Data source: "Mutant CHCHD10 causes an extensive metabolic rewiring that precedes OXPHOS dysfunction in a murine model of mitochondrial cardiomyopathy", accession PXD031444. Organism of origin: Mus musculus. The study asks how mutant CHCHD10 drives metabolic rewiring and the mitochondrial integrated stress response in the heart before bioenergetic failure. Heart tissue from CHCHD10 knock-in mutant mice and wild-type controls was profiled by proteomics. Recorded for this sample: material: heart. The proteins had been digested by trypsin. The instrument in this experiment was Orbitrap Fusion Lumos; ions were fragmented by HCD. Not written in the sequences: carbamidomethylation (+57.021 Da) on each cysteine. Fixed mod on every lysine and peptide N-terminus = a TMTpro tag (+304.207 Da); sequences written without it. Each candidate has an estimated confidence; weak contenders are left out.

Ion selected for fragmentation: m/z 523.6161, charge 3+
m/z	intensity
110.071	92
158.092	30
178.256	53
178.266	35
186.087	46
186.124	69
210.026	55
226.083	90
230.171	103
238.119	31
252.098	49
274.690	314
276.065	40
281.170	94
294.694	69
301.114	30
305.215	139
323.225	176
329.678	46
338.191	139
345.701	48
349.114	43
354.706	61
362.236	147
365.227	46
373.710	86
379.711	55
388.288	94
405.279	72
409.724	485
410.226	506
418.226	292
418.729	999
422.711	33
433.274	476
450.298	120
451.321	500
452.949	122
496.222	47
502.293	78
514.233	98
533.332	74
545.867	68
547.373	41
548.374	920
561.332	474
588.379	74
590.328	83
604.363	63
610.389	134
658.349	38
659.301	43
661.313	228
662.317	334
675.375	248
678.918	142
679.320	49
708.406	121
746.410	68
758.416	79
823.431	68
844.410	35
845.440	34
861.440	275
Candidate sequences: {"GAQNADCPK": 0.99}
PTMs: only the fixed ones; Chemical formula: C53[13C]14H111N15[15N]4O21S; Monoisotopic mass: 1567.8274 Da; Error: -0.6 ppm; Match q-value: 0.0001; Measured neutral mass: 1567.826 Da; Order not fixed by the main ion series: none
Explained peaks: 548.374 (y2); 451.321 (y1); 433.274 (b2); 561.332 (b3); 274.690 (y2^2+); 861.440 (b6); 675.375 (b4); 362.236 (b1); 305.215 (whole tag); 708.406 (y3); 533.332 (a3); 405.279 (a2); 746.410 (b5); 823.431 (y4); 354.706 (y3^2+); 658.349 (b4-17); 844.410 (b6-17); 301.114 (internal-NAD)